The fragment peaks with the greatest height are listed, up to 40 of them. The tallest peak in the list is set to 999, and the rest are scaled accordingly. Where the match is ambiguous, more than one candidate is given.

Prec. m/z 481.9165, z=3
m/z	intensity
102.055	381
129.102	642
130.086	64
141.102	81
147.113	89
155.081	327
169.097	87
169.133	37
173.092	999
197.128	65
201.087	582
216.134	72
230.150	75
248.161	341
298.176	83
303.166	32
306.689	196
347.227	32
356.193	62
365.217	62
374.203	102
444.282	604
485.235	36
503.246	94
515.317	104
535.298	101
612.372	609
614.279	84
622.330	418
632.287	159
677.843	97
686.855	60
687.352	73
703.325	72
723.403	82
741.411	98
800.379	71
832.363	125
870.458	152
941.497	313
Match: AESSKAEEPAPVTK
Confidence: very strong
Modified residues: none; Mass error: +1.6 ppm; Backbone bonds with an ion: 12 of 13; Species: Nasonia vitripennis; Precursor neutral mass: 1442.728 Da
Peak assignments: 173.09 [a2]; 129.10 [y1-H2O]; 612.37 [y6]; 444.28 [y4]; 201.09 [b2]; 622.33 [y12++]; 102.06 [immonium E]; 248.16 [y2]; 941.50 [y9]; 306.69 [y6++]; 870.46 [y8]; 832.36 [b8]; 515.32 [y5]; 374.20 [int. SSKA]; 535.30 [y10++]; 741.41 [y7]; 677.84 [y13-H2O++]; 503.25 [b5]; 147.11 [y1]; 169.10 [int. PA]; 298.18 [y6-NH3++]; 723.40 [y7-H2O]; 141.10 [int. PA-CO]; 230.15 [y2-H2O]; 687.35 [y13++ 13C]; 703.33 [b7]; 216.13 [int. SK]; 197.13 [int. PV]; 130.09 [y1-NH3]; 365.22 [int. PAPV]; 686.86 [y13++]; 169.13 [int. PV-CO]; 485.24 [b5-H2O]; 347.23 [y3]; 303.17 [int. SSK]

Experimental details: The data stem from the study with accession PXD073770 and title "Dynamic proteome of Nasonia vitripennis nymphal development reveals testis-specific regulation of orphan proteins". Biological source: Nasonia vitripennis. Protein digestion was performed with trypsin. Recorded on Q Exactive HF.